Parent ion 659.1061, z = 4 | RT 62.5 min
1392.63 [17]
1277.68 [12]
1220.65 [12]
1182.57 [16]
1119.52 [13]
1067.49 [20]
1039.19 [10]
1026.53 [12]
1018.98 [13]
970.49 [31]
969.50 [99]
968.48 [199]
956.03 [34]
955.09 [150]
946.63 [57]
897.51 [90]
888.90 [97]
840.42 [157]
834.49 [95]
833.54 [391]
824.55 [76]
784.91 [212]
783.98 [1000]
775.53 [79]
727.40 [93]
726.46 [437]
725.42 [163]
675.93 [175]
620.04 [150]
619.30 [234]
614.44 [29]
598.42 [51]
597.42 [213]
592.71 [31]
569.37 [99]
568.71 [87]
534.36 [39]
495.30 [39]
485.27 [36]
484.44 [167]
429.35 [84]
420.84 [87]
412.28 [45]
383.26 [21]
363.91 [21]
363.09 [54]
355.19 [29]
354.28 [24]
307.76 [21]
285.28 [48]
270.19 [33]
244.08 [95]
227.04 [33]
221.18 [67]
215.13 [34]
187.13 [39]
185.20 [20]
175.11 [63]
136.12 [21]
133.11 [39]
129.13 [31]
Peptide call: LRLTLQDQVDTLTFQSQSLRDR [confident]
Modifications: none
Mass error: +0.8 ppm
Matched intensity: 70%
Cleavages seen: 13 of 21
Protein: Microtubule-associated tumor suppressor candidate 2 homolog (Mtus2, Q3UHD3)
Residues: 1172-1193
Ions assigned:
1392.63 [17] ?
1277.68 [12] ?
1220.65 [12] ?
1182.57 [16] b10
1119.52 [13] ?
1067.49 [20] b9
1039.19 [10] ?
1026.53 [12] ?
1018.98 [13] ?
970.49 [31] ?
969.50 [99] b8 M+1
968.48 [199] b8
956.03 [34] ?
955.09 [150] y16²⁺
946.63 [57] ?
897.51 [90] y15²⁺
888.90 [97] y15-NH3²⁺ or y15-H2O²⁺
840.42 [157] b7
834.49 [95] ?
833.54 [391] y14²⁺
824.55 [76] y14-H2O²⁺
784.91 [212] ?
783.98 [1000] y13²⁺
775.53 [79] ?
727.40 [93] ?
726.46 [437] y12²⁺
725.42 [163] b6
675.93 [175] y11²⁺
620.04 [150] ?
619.30 [234] y10²⁺
614.44 [29] ?
598.42 [51] b5 M+1
597.42 [213] b5
592.71 [31] ?
569.37 [99] a5
568.71 [87] y9²⁺
534.36 [39] b9²⁺
495.30 [39] y8²⁺
485.27 [36] ?
484.44 [167] ?
429.35 [84] ?
420.84 [87] b7²⁺
412.28 [45] ?
383.26 [21] b3
363.91 [21] ?
363.09 [54] ?
355.19 [29] a3
354.28 [24] ?
307.76 [21] ?
285.28 [48] ?
270.19 [33] b2
244.08 [95] ?
227.04 [33] ?
221.18 [67] ?
215.13 [34] ?
187.13 [39] ?
185.20 [20] ?
175.11 [63] y1
136.12 [21] ?
133.11 [39] ?
129.13 [31] ?

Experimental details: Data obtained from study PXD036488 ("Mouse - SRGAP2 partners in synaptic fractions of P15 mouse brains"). The sample derives from Mus musculus. Recorded for this sample: strain: Swiss; material: brain synaptic membrane fraction; time: postnatal day 15; extract: co-immunoprecipitation, on-bead tryptic digest. Enzymatic digestion was performed using trypsin. Instrument: Orbitrap Fusion; fragmentation: HCD. MS2 resolution: low (0.5 m/z tolerance).